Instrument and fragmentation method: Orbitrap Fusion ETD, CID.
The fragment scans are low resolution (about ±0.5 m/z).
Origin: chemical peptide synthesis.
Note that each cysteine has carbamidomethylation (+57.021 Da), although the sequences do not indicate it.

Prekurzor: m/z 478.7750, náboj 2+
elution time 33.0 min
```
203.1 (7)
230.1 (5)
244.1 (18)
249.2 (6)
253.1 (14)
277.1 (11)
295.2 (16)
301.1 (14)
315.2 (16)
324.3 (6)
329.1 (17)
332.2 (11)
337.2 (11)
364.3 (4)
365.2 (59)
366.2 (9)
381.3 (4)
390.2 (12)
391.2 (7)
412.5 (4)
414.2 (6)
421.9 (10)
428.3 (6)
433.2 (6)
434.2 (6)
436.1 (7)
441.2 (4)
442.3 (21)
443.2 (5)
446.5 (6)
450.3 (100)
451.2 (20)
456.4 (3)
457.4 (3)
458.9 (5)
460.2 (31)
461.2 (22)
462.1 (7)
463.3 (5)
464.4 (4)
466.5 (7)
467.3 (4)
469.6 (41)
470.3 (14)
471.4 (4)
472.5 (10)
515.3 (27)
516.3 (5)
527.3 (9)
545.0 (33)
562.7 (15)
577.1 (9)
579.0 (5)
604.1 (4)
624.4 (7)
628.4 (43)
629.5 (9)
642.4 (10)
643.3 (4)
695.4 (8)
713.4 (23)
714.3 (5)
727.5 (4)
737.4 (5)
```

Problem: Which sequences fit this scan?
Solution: GGDVLSLAPK
Estimated probability: 0.99

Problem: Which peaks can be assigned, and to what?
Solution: b(3) at 230.1, y(2) at 244.1, a(4) at 301.1, y(3) at 315.2, b(4) at 329.1, y(8)++ at 421.9, y(4) at 428.3, b(5) at 442.3, b(5) M+1 at 443.2, y(9)++ at 450.3, precursor-H2O++ at 469.6, y(5) at 515.3, y(5) M+1 at 516.3, b(7)-H2O at 624.4, y(6) at 628.4, y(6) M+1 at 629.5, b(7) at 642.4, b(7) M+1 at 643.3, b(8)-H2O at 695.4, b(8) at 713.4, b(8) M+1 at 714.3, y(7) at 727.5

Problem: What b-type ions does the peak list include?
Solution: b3, b4, b5, b7 and b8.

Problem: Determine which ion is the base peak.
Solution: The ion y(9)++ gives the peak at m/z 450.3; it corresponds to the last 9 residues (GDVLSLAPK), charge 2+.